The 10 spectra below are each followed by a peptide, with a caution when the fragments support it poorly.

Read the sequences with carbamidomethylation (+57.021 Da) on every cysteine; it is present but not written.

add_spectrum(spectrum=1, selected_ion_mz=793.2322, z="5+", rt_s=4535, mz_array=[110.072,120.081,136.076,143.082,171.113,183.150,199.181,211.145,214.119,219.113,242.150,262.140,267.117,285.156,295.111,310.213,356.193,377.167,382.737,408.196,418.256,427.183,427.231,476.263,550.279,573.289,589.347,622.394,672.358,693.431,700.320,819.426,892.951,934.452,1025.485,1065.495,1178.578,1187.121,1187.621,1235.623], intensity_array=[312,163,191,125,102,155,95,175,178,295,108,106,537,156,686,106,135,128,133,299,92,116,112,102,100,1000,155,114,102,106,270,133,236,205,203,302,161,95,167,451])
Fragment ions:
* 700.320 = y5
* 1025.485 = y8 +PID
* 1235.623 = y10 +PL
* 892.951 = y15²⁺
* 1187.121 = y20²⁺
* 214.119 = int AAA
* 242.150 = int VAA
* 285.156 = int QGV
* 310.213 = int PLV
* 356.193 = int AQGV
* 476.263 = int PQHL
* 550.279 = int PPFHA
* 589.347 = int PQHLL
* 110.072 = imm. H
* 120.081 = imm. F
* 1187.621 = y20²⁺ isotope
Possible sequences: {"ASPLVVAAAAAAAVAAQGVPQHLLPPFHAPLPIDMRHQE": "60%"}

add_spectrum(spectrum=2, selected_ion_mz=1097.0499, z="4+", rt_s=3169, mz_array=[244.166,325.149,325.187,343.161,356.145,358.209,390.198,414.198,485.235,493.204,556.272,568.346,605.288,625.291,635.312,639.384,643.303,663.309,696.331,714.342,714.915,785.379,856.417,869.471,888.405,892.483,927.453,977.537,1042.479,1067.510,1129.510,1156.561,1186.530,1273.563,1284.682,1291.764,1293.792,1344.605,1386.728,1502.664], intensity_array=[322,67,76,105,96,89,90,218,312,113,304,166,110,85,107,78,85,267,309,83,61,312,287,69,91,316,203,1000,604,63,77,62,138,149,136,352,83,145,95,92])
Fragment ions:
* 244.166 = y2 +PK
* 358.209 = y3 +N
* 568.346 = y5 +PL
* 639.384 = y6 +A
* 869.471 = y8 +TE
* 1291.764 = y12
* 714.915 = y13²⁺ +H
* 892.483 = y16²⁺ +PEE
* 977.537 = y18²⁺ +VA
* 325.187 = int PLN
* 356.145 = int PEE
* 493.204 = int PEEH
Possible sequences: {"NWDDM[Oxidation]EKIWHHTFYNELRVAPEEHPVLLTEAPLNPK": "90%"}
Modifications: oxidation on M5 | Bonds covered: 9 of 35 | Order taken from the database: N1-R18, V19-A20, P21-E23, P25-L28, T29-E30, P32-L33, P35-K36

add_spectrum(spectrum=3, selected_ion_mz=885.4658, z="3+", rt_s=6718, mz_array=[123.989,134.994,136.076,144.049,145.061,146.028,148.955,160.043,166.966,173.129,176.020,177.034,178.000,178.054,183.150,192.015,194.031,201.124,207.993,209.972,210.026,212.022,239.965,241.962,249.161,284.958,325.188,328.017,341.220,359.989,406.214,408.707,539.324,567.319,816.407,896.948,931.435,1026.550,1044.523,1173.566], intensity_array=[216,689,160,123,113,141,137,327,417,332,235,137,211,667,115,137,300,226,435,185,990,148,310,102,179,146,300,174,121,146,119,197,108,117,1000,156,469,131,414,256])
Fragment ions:
* 406.214 = y3 +CVK
* 816.407 = y7
* 408.707 = y7²⁺
* 931.435 = y8 +D
* 1044.523 = y9 +I
* 1173.566 = y10 +E
* 201.124 = b2 +TV
* 1026.550 = b10-H2O
* 173.129 = a2
* 325.188 = int PLN
* 341.220 = int LNL
* 567.319 = int PLNLE
Possible sequences: {"TVSVNESLLTPLNLEIDPNAQCVK": "90%"}
Modifications: only the fixed ones | Bonds covered: 6 of 23 | Order taken from the database: T1-V2, S3-L14, P18-Q21, C22-K24

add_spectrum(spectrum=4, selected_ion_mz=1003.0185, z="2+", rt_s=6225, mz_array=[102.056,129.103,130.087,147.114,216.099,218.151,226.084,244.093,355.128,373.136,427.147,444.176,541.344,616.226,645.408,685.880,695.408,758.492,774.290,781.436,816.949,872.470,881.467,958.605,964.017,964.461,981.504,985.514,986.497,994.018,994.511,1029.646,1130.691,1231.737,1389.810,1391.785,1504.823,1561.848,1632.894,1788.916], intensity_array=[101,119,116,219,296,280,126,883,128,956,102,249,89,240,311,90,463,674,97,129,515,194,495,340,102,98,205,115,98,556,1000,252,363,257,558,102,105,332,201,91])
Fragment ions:
* 147.114 = y1 +K
* 218.151 = y2 +A
* 645.408 = y6
* 758.492 = y7 +L
* 958.605 = y9 +TV
* 1029.646 = y10 +A
* 1130.691 = y11 +T
* 1231.737 = y12 +T
* 1389.810 = y14 +GT
* 695.408 = y14²⁺
* 1504.823 = y15 +D
* 1561.848 = y16 +G
* 781.436 = y16²⁺
* 1632.894 = y17 +A
* 816.949 = y17²⁺
* 881.467 = y18²⁺ +E
* 244.093 = b2 +NE
* 373.136 = b3 +E
* 444.176 = b4 +A
* 616.226 = b6 +GD
* 774.290 = b8 +GT
* 129.103 = y1-H2O
* 130.087 = y1-NH3
* 872.470 = y18-H2O²⁺
* 226.084 = b2-H2O
* 355.128 = b3-H2O
* 427.147 = b4-NH3
* 216.099 = a2
* 994.018 = precursor-H2O²⁺
* 994.511 = precursor-NH3²⁺
* 102.056 = imm. E
Possible sequences: {"NEEAGDGTTTATVLARSIAK": "99%"}
Modifications: none | Bonds covered: 13 of 19 | Protein: 60 kDa heat shock protein, mitochondrial (HSPD1, P10809) | Order taken from the database: N1-E2, G7-T8, T12-V13, A15-I18

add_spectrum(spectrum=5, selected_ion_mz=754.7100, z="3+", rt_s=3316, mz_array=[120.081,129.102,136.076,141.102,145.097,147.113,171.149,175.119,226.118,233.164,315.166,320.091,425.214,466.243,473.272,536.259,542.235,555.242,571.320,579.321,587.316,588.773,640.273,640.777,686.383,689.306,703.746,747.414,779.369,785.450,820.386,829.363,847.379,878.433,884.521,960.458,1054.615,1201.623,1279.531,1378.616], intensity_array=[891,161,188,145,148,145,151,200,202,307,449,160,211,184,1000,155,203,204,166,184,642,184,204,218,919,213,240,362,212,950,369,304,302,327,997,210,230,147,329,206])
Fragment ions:
* 147.113 = y1 +K
* 473.272 = y4 +PQT
* 587.316 = y5 +N
* 686.383 = y6 +V
* 785.450 = y7 +V
* 884.521 = y8 +V
* 689.306 = b6
* 640.273 = b11²⁺
* 1378.616 = b12 +V
* 129.102 = y1-H2O
* 226.118 = int PQ
* 120.081 = imm. F
* 640.777 = b11²⁺ isotope
Possible sequences: {"HFEAFGTLTDCVVVVNPQTK": "90%"}
Modifications: only the fixed ones | Bonds covered: 8 of 19 | Protein: Heterogeneous nuclear ribonucleoprotein A0 (HNRNPA0, Q13151) | Order taken from the database: H1-G6, T7-C11, P17-T19

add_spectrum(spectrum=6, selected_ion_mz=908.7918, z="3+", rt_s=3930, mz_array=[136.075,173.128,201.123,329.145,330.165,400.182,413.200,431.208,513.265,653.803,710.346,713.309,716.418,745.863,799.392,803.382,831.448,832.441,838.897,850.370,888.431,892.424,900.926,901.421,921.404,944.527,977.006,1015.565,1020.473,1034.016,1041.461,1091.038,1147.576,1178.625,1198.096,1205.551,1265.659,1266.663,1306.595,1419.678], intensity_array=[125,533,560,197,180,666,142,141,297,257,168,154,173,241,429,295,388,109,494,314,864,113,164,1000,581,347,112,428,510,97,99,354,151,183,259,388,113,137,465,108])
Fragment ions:
* 716.418 = y6
* 831.448 = y7 +D
* 944.527 = y8 +L
* 1015.565 = y9 +A
* 1178.625 = y10 +Y
* 1265.659 = y11 +S
* 1091.038 = y19²⁺
* 1147.576 = y20²⁺ +L
* 1198.096 = y21²⁺ +T
* 201.123 = b2 +SL
* 330.165 = b3 +E
* 431.208 = b4 +T
* 413.200 = b4-H2O
* 173.128 = a2
* 400.182 = int LDNG
* 136.075 = imm. Y
* 1266.663 = y11 isotope
Possible sequences: {"SLETLDNGKPFQESYALDLDEVIK": "90%"}
Modifications: none | Bonds covered: 10 of 23 | Protein: Aldehyde dehydrogenase X, mitochondrial (ALDH1B1, P30837) | Order taken from the database: S1-L2, D6-E13, L19-K24

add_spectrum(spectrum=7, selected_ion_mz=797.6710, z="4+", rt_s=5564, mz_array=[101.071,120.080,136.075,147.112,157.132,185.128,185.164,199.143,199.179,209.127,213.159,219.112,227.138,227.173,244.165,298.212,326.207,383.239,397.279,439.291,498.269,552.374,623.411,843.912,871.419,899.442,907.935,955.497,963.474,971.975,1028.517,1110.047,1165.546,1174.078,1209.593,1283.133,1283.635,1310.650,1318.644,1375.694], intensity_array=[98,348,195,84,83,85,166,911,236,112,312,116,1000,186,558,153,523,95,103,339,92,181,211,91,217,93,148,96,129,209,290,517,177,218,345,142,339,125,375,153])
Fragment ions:
* 843.912 = y14²⁺
* 907.935 = y15²⁺ +Q
* 971.975 = y16²⁺ +Q
* 1028.517 = y17²⁺ +L
* 1110.047 = y18²⁺ +Y
* 1174.078 = y19²⁺ +Q
* 1209.593 = y20²⁺ +A
* 1283.133 = y21²⁺ +F
* 1318.644 = y22²⁺ +A
* 227.138 = b2 +[Acetyl]-AL
* 326.207 = b3 +V
* 439.291 = b4 +L
* 552.374 = b5 +I
* 623.411 = b6 +A
* 899.442 = y15-NH3²⁺
* 963.474 = y16-NH3²⁺
* 1165.546 = y19-NH3²⁺
* 209.127 = b2-H2O
* 199.143 = a2
* 298.212 = a3
* 157.132 = int IA-CO
* 185.128 = int IA
* 185.164 = int LV-CO
* 199.179 = int LI-CO
* 213.159 = int LV
* 219.112 = int AF
* 227.173 = int LI
* 397.279 = int VLIA
* 101.071 = imm. Q
* 120.080 = imm. F
* 136.075 = imm. Y
* 1283.635 = y21²⁺ isotope
Possible sequences: {"[Acetyl]-ALVLIAFAQYLQQCPFEDHVKLVNEVT": "90%"}
Modifications: acetylation on the N-terminus | Bonds covered: 12 of 26 | Protein: Albumin (ALB, P02768) | Order taken from the database: A1-L2, C14-T27

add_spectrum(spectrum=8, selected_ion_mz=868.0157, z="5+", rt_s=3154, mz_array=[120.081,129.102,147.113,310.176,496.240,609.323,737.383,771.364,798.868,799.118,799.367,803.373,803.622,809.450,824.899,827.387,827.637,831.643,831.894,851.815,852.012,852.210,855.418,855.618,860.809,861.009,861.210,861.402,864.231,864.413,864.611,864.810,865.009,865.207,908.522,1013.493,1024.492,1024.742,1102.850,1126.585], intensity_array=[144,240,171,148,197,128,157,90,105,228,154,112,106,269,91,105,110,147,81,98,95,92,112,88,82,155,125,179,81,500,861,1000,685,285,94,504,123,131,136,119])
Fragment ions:
* 147.113 = y1 +K
* 310.176 = y2 +Y
* 496.240 = y4 +GE
* 609.323 = y5 +L
* 737.383 = y6 +Q
* 1013.493 = y8 +FE
* 1126.585 = y9 +L
* 129.102 = y1-H2O
* 855.418 = b14-NH3²⁺
* 864.413 = precursor-NH3⁵⁺
* 120.081 = imm. F
* 864.611 = precursor-NH3⁵⁺ isotope
* 864.810 = precursor-NH3⁵⁺ 2nd isotope
* 865.009 = precursor-NH3⁵⁺ 3rd isotope
Possible sequences: {"ECYAKVFDEFKPLVEEPQNLIKQNCELFEQLGEYK isolated at M+1": "15%", "ECYAKVFDEFKPLVEEPQN[Deamidated]LIKQNCELFEQLGEYK": "15%", "ECYAKVFDEFKPLVEEPQNLIKQN[Deamidated]CELFEQLGEYK": "10%", "ECYAKVFDEFKPLVEEPQNLIKQ[Deamidated]NCELFEQLGEYK": "10%"}

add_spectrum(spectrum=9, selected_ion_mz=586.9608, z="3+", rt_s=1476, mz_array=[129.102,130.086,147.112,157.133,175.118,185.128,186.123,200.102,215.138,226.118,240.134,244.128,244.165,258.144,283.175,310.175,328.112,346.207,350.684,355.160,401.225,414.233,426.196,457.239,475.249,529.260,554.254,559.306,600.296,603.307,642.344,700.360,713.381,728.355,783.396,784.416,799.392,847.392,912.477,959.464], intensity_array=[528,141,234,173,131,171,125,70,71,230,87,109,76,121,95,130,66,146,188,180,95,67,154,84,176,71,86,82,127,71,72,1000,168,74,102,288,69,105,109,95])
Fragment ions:
* 147.112 = y1 +K
* 346.207 = y3 +AQ
* 475.249 = y4 +E
* 603.307 = y5 +Q
* 700.360 = y6 +P
* 350.684 = y6²⁺
* 847.392 = y7 +M[Oxidation]
* 185.128 = b2 +IA
* 642.344 = b6
* 713.381 = b7 +A
* 784.416 = b8 +A
* 912.477 = b9 +Q
* 129.102 = y1-H2O
* 130.086 = y1-NH3
* 258.144 = y2-NH3
* 457.239 = y4-H2O
* 783.396 = y7-CH4SO
* 157.133 = a2
* 200.102 = int AQ
* 226.118 = int PQ
* 244.128 = int DK
* 355.160 = int PQE
* 414.233 = int ADKV
* 426.196 = int PQEA
* 554.254 = int PQEAQ
Possible sequences: {"IADKVDAAQM[Oxidation]PQEAQK": "99%"}
Modifications: oxidation on M10 | Bonds covered: 10 of 15 | Protein: Dystrophin (DMD, P11532) | Order taken from the database: I1-A2, D3-D6, A14-Q15

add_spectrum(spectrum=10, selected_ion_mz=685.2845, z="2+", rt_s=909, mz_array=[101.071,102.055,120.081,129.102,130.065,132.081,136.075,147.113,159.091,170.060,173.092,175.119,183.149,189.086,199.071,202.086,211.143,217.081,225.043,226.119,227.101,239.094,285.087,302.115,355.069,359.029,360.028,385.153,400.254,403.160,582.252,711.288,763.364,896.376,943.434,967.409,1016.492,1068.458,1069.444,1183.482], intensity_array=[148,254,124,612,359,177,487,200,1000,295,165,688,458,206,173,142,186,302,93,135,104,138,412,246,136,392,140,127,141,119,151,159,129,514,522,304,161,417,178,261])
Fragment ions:
* 175.119 = y1 +R
* 582.252 = y4 +EYD
* 711.288 = y5 +E
* 896.376 = y7 +GQ
* 967.409 = y8 +A
* 1068.458 = y9 +T
* 1183.482 = y10 +D
* 302.115 = b2 +WD
* 403.160 = b3 +T
* 385.153 = b3-H2O
* 173.092 = int TA
* 189.086 = int DT-CO
* 199.071 = int DT-H2O
* 217.081 = int DT
* 101.071 = imm. Q
* 102.055 = imm. E
* 136.075 = imm. Y
* 159.091 = imm. W
Possible sequences: {"WDTAGQEEYDR": "99%"}
Modifications: none | Bonds covered: 7 of 10 | Protein: Rho-related GTP-binding protein RhoG (RHOG, P84095) | Order taken from the database: G5-Q6, E8-D10

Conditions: In terms of species, the sample is from Homo sapiens. Ion dissociation was performed by HCD.